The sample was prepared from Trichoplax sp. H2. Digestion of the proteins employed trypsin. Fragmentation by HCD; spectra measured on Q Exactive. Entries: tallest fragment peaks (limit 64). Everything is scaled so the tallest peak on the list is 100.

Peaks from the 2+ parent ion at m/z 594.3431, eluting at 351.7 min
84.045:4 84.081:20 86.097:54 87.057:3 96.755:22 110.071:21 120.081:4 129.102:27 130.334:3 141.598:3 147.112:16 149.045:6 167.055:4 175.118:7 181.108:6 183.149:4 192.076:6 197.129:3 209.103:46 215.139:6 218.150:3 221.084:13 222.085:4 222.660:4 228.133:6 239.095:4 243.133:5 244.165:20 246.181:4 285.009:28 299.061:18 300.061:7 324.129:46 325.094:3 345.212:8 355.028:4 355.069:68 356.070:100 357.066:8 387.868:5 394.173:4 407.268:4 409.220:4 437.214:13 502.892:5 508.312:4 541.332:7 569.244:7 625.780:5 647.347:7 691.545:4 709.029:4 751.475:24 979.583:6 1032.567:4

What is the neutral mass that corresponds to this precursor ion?
Computed: 1186.672 Da. Method: (m/z − 1.00728) × 2.

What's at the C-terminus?
It is lysine (K).

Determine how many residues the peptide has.
11 amino acid residues.

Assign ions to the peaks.
84.081 → imm. K-NH3
86.097 → imm. L/I
110.071 → imm. H
129.102 → y1-H2O+
147.112 → y1+
181.108 → a2+
209.103 → b2+
244.165 → y2+
324.129 → b3+
345.212 → y3+
407.268 → PLPV internal
409.220 → a4+
437.214 → b4+
508.312 → PLPVT internal
541.332 → y5+
647.347 → b6+
751.475 → y7+
979.583 → y9+

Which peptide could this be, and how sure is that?
AHDIPLPVTPK (confidence 99%)

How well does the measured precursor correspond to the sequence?
The mass error is +0.5 ppm, as the calculated m/z is 594.3428.

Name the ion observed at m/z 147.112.
The peak at m/z 147.112 is y1+: the last residue (K), charge 1+.

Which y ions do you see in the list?
y1, y2, y3, y5, y7 and y9.

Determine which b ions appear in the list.
b2, b3, b4 and b6.